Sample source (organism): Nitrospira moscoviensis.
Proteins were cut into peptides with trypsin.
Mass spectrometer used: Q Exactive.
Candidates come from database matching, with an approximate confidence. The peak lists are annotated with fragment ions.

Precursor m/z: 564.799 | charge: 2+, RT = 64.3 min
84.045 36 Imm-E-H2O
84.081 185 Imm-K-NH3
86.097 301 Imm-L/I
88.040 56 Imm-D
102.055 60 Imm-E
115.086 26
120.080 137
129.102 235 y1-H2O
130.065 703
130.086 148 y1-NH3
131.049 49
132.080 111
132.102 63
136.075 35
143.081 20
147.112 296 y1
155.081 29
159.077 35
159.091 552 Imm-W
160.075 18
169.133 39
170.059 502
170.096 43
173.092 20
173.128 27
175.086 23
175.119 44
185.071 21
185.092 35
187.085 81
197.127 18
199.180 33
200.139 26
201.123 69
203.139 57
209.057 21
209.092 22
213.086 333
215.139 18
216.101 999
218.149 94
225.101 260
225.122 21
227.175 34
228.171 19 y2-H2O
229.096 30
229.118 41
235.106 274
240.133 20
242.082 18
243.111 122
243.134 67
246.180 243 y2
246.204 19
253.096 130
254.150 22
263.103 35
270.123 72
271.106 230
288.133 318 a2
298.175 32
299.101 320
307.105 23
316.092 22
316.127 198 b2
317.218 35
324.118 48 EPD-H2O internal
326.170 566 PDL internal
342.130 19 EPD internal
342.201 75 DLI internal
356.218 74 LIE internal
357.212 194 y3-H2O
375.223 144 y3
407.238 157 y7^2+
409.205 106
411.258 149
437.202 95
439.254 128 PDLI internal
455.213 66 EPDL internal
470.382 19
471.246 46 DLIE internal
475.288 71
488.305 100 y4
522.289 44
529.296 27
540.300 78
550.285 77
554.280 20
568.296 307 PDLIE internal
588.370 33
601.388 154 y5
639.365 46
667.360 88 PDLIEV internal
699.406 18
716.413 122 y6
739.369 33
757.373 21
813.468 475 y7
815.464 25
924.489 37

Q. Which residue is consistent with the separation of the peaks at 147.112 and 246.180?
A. The separation is 99.068, consistent with valine (V) at residue mass 99.068.

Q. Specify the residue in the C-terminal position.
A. Lysine, K.

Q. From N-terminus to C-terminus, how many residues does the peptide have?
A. 9 residues long.

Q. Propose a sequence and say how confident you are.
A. WEPDLIEVK (near certain)

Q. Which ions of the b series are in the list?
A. b2.

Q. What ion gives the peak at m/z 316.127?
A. The peak at m/z 316.127 belongs to b2, i.e. the first 2 residues (WE), charge 1+.

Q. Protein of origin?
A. IPT/TIG domain-containing protein (NITMOv2_2960, A0A0K2GEH7), residues 93 to 101; number of other genes with the same peptide: 1.

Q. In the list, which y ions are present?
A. y1, y2, y3, y4, y5, y6 and y7.